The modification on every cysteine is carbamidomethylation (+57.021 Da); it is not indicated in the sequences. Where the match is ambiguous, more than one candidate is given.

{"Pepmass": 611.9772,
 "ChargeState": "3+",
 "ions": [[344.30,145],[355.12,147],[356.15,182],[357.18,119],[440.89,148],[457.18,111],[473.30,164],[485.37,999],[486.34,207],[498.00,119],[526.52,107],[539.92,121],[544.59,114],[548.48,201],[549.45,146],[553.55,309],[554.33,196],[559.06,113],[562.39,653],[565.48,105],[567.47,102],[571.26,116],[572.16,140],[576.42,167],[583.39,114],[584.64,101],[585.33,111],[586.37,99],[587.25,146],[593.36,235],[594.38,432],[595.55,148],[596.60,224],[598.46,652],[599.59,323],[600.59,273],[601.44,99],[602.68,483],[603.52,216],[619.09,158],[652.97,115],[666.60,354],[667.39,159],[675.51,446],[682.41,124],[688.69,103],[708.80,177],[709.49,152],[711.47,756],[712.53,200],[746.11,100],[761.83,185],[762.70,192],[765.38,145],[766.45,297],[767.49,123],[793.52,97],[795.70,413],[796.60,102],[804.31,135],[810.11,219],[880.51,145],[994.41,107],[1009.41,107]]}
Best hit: SCRDFVDNELIPIAGK [high, 99%]
PTMs: only the fixed ones
Chemical formula: C79H128N22O26S
Monoisotopic mass: 1832.9091 Da
Share of listed intensity explained: 42%
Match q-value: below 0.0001
Residues the ladder does not order: S1-V6, P12-K16
Marked peaks:
- 440.89: b(7)++
- 485.37: y(5)+
- 486.34: y(5)+ 13C
- 498.00: b(8)++
- 553.55: b(9)-H2O++
- 562.39: b(9)++
- 598.46: y(6)+
- 599.59: y(6)+ 13C
- 619.09: b(10)++
- 666.60: b(11)-H2O++ or b(5)+
- 675.51: b(11)++
- 711.47: y(7)+
- 712.53: y(7)+ 13C
- 765.38: b(6)+
- 880.51: b(7)+
- 994.41: b(8)+

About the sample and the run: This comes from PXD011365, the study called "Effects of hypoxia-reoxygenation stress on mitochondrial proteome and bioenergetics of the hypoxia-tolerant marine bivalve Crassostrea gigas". Sampled organism(s): Magallana gigas. The protein sample was treated with trypsin for digestion. Expect fragment mass errors of up to 0.5 m/z.